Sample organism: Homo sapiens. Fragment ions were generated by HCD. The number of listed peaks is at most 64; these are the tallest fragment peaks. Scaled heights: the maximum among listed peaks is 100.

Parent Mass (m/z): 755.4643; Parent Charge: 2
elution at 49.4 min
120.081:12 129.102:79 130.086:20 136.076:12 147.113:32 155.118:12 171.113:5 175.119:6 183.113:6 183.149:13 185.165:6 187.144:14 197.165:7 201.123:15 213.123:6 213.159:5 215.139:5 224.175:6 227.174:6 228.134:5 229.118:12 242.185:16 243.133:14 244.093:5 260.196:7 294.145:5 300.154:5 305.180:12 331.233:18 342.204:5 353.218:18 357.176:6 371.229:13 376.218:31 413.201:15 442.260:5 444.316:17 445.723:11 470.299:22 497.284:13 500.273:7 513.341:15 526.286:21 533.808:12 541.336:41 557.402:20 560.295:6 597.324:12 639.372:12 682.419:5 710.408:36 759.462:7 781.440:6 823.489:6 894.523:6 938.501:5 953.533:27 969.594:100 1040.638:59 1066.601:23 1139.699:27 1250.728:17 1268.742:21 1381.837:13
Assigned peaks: y(1)-H2O = 129.102, y(1)-NH3 = 130.086, y(1) = 147.113, VA internal = 171.113, IS-H2O internal = 183.113, IS internal = 201.123, LE-CO internal = 215.139, b(2)-H2O = 224.175, II internal = 227.174, EV internal = 229.118, b(2) = 242.185, LE internal = 243.133, y(2) = 260.196, EVA internal = 300.154, y(3) = 331.233, LEV internal = 342.204, b(3)-H2O = 353.218, b(3) = 371.229, PISD internal = 413.201, y(4) = 444.316, b(4) = 470.299, a(5) = 513.341, PISDI internal = 526.286, b(10)++ = 533.808, b(5) = 541.336, y(5) = 557.402, PISDII internal = 639.372, b(13)++ = 682.419, y(7) = 759.462, b(9) = 953.533, y(9) = 969.594, y(10) = 1040.638, b(10) = 1066.601, y(11) = 1139.699, b(12) = 1250.728, y(12) = 1268.742, y(13) = 1381.837
Candidate peptides:
#1 KLEVAPISDIIAIK | very strong
Modifications: none | Bond coverage: 11 of 13 | Source protein: Electron transfer flavoprotein subunit alpha, mitochondrial (ETFA, P13804) | Protein positions: 126-139 | Species: Homo sapiens | Neutral mass: 1508.914 Da